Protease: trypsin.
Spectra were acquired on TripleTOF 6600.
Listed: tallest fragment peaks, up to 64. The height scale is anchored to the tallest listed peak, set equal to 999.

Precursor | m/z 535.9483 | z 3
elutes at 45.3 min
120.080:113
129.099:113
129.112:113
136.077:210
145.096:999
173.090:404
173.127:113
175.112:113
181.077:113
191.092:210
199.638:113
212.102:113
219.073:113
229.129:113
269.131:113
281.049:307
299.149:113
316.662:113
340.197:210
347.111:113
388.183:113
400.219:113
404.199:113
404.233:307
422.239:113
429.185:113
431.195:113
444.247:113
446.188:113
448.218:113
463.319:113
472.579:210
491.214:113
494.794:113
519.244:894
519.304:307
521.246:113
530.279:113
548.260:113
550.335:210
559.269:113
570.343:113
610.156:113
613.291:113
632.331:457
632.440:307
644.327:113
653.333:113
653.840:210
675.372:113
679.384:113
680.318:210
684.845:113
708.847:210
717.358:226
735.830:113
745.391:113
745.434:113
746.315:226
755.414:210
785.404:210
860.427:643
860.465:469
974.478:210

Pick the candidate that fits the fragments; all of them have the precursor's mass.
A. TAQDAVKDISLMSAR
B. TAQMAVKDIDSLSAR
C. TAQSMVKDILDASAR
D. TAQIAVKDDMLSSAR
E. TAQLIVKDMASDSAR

Candidate C. Count of matched b and y ions: 4 for A, 4 for B, 14 for C, 4 for D and 5 for E.

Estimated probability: 99%
Assignments:
imm R 129.11
a2 145.10
b2 173.09
y1 175.11
int. SM 219.07
y2-NH3 229.13
y6²⁺ 316.66
b4 388.18
y4 404.23
b8²⁺ 431.20
y9²⁺ 494.79
y5 519.24
prec-NH3³⁺ 530.28
y6 632.33
y12-H2O²⁺ 644.33
y12²⁺ 653.33
y13-NH3²⁺ 708.85
y13²⁺ 717.36
y7 745.43
y8 860.47
b9 974.48